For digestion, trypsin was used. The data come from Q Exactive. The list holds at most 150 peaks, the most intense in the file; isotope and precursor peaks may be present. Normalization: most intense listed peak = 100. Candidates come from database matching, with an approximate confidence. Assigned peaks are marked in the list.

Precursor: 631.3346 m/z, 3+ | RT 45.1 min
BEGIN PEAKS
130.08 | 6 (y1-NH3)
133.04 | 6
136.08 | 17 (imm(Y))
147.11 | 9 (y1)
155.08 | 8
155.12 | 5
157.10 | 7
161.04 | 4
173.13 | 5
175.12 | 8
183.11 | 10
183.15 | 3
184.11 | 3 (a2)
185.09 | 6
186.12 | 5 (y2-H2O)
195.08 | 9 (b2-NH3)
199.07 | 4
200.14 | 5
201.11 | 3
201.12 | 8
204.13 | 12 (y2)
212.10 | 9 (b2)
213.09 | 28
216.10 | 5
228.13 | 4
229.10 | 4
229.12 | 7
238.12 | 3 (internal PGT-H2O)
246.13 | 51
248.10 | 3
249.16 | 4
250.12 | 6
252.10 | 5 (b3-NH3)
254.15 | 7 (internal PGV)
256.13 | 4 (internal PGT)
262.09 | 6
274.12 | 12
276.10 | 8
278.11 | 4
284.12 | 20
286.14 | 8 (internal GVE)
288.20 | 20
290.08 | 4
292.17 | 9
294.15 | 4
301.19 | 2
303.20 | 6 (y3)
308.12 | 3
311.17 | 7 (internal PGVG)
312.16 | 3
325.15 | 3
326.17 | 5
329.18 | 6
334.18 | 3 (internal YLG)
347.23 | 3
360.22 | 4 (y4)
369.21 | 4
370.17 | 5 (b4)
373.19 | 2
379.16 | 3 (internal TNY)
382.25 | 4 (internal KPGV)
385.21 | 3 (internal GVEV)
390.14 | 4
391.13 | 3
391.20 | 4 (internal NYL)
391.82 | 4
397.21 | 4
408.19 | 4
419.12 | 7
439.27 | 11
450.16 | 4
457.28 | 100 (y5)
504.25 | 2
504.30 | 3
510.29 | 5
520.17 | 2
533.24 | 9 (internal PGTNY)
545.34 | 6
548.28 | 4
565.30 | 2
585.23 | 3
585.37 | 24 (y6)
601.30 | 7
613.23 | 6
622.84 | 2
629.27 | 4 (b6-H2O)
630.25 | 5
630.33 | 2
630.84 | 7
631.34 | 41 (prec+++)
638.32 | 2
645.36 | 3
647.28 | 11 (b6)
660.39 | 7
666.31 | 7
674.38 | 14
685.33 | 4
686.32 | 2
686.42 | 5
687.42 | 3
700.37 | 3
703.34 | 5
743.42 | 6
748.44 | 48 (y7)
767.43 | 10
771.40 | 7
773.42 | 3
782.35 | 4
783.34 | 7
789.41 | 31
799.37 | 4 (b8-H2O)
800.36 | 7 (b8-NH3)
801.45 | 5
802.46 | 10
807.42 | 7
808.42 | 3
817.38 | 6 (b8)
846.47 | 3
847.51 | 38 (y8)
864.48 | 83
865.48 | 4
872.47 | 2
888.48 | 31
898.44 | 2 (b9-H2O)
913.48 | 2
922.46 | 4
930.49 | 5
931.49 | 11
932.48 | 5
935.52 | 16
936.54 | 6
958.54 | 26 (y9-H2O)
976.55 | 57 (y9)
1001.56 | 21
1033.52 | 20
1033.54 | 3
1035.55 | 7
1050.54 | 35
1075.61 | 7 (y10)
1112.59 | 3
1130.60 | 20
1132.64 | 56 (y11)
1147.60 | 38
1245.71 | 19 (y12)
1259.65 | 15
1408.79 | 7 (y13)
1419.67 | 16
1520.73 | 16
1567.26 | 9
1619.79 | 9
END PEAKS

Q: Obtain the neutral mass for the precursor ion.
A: M = (m/z − 1.00728) × 3 = 1890.982 Da.

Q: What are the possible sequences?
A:
1) NPGTNYLGVEVYKPGVGK: very strong
Looks chimeric with: C[Carbamidomethyl]IVTC[Carbamidomethyl]EELVDEKEIR/3 at m/z 631.64, with y1 175.12, b2 274.12, y2 288.20, b3 373.19, y4 545.34, y5 674.38, y6 789.41, y7 888.48, y8 1001.56, y9 1130.60, y10 1259.65, y11 1419.67, y12 1520.73, y13 1619.79